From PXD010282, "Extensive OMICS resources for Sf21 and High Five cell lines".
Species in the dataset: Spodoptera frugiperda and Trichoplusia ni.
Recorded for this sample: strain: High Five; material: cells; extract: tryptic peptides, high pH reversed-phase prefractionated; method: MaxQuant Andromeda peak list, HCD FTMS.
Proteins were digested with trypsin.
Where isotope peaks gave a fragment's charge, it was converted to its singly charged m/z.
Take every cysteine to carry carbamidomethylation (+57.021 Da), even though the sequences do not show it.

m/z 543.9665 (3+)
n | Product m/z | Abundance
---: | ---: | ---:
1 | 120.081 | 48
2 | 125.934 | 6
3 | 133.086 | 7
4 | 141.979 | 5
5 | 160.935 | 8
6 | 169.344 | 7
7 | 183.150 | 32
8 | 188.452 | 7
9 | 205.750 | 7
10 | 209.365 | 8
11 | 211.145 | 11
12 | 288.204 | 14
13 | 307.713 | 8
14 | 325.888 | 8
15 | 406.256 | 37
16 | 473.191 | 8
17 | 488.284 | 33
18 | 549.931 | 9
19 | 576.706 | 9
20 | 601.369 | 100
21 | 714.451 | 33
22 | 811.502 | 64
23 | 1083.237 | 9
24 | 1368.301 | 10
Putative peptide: VDNETLFPIIAELR
Assignment confidence: high
Lower-ranked matches: none
Mods: none
Elemental formula: C74H120N18O23
Calculated monoisotopic mass: 1628.8774 Da
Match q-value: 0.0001
From protein: Xaa-Pro dipeptidase (LOC113496035, A0A7E5VRI6)
Order taken from the database: V1-F7, A11-E12, L13-R14
Fragment annotation: F immonium = 120.081; internal-PI-CO = 183.150; internal-PI = 211.145; y2 = 288.204; y7²⁺ = 406.256; y4 = 488.284; y5 = 601.369; y6 = 714.451; y7 = 811.502